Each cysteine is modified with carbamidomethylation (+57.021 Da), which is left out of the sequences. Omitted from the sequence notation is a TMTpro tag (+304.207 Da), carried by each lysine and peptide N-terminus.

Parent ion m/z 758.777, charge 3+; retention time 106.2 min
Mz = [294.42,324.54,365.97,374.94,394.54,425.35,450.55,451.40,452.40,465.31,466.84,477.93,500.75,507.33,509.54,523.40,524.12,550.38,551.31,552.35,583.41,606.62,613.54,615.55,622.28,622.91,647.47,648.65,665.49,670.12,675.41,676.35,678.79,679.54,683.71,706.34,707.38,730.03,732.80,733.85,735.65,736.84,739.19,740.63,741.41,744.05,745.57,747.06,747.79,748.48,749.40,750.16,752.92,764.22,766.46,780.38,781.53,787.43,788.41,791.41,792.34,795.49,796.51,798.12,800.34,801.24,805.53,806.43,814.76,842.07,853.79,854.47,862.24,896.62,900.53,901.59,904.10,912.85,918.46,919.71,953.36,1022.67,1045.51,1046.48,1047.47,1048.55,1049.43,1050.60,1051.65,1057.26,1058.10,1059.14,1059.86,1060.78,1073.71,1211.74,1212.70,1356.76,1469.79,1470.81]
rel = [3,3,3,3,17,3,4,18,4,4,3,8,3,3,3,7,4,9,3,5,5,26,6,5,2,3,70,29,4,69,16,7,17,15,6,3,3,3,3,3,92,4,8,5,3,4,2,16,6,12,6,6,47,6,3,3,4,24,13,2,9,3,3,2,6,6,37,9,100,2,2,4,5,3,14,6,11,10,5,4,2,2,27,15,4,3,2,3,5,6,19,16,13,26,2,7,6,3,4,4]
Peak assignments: y1 at 451.40, y2 at 550.38, y3 at 647.47, y4 at 748.48, y5 at 805.53, y9++ at 615.55, b1 at 465.31, b3 at 675.41, b6 at 1045.51, b9 at 1356.76, b9++ at 678.79, b10 at 1469.79, b10++ at 735.65, b12++ at 814.76, b14++ at 912.85, y5-H2O at 787.43, y6-H2O at 900.53, y9-H2O++ at 606.62, b9-H2O++ at 670.12, precursor-H2O+++ at 752.92, y1 M+1 at 452.40, y2 M+1 at 551.31, y3 M+1 at 648.65, b3 M+1 at 676.35, y4 M+1 at 749.40, y5-H2O M+1 at 788.41, y5 M+1 at 806.43, b6 M+1 at 1046.48, b10 M+1 at 1470.81
Proposed peptide: CPLPCIPTLIGTPVK
Confidence: 99%
Modifications: only the fixed ones | Elemental formula: C91[13C]14H178N20[15N]4O26S2 | Intensity explained: 64% | Cleavages seen: 9 of 14 | Source protein: Rac GTPase-activating protein 1 (RACGAP1, Q9H0H5) | Position in protein: 331-345 | Species: Homo sapiens | Precursor neutral mass: 2273.309 Da | Order not shown by the fragments: P2-L3, P4-I6, P7-L9

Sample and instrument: Material from Homo sapiens was analysed. Protease used: trypsin. Spectra from Orbitrap Fusion Lumos, fragmentation method CID. Fragment masses are of low resolution, good to about 0.5 m/z.